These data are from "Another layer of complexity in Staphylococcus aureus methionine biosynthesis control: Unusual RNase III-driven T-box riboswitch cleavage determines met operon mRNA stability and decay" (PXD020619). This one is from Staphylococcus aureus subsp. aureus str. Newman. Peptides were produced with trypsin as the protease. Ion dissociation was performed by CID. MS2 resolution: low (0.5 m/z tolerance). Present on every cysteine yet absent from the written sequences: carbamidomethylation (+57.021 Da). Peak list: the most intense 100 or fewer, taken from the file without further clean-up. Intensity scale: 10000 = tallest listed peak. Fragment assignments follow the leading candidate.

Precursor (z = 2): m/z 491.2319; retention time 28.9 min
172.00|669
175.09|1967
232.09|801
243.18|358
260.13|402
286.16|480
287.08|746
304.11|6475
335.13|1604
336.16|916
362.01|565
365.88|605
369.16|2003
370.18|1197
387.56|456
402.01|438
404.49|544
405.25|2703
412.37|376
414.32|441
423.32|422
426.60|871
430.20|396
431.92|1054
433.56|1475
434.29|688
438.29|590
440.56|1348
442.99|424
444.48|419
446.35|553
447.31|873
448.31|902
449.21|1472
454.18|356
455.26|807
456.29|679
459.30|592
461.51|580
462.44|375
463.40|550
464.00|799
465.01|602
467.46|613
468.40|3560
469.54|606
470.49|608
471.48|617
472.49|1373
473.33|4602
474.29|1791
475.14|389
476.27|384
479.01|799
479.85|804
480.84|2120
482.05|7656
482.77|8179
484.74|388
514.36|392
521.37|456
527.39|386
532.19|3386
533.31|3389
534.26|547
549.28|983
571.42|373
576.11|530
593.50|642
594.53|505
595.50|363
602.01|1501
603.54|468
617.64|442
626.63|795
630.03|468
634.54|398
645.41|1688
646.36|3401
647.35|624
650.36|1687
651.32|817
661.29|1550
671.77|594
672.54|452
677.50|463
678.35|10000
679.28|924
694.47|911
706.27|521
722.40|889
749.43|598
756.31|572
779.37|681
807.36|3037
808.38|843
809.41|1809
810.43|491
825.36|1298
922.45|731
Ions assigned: 175.09 = y1 | 304.11 = y2 | 694.47 = y5 | 825.36 = y6 | 549.28 = b4 | 678.35 = b5 | 807.36 = b6 | 286.16 = y2-H2O | 661.29 = b5-NH3 | 260.13 = a2 | 650.36 = a5 | 482.05 = p-H2O++ | 679.28 = b5 M+1
Rank 1: RMNFEER - 95%
PTMs: none; Precursor mass error: -0.6 ppm; Matched intensity: 30%; Taxon: Staphylococcus aureus; Neutral mass: 980.449 Da; Residues the ladder does not order: N3-F4